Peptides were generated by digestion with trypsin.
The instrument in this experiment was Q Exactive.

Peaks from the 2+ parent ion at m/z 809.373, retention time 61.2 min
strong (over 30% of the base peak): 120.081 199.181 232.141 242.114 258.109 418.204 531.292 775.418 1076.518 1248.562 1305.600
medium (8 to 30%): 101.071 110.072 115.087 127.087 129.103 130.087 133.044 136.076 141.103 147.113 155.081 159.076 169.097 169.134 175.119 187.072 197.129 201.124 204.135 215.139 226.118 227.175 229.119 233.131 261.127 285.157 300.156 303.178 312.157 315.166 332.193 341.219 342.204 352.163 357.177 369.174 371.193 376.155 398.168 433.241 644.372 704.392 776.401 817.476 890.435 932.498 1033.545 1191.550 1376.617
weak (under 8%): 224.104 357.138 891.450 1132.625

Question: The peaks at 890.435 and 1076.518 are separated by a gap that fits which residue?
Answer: The gap comes to 186.083. The residue that fits is tryptophan (W), residue mass 186.079.

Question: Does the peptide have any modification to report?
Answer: No modifications to list.

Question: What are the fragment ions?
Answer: y1+ 175.12 | b3-H2O+ 224.10 | internal GPA 226.12 | y2+ 232.14 | b3+ 242.11 | internal IGE 300.16 | b5-H2O+ 352.16 | internal IGEG 357.18 | internal PAGGD 398.17 | y4+ 418.20 | y5+ 531.29 | y6+ 644.37 | y7+ 775.42 | y8+ 890.44 | y9+ 1076.52 | y10+ 1191.55 | y11+ 1248.56 | y12+ 1305.60 | y13+ 1376.62

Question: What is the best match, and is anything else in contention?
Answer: SGPAGGDWDMLIGEGR (prob. 99%)

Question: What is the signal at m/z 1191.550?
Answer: Identity of m/z 1191.550: y10+ - the last 10 residues (DWDMLIGEGR), charge 1+.

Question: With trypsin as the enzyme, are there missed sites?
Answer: The peptide contains none.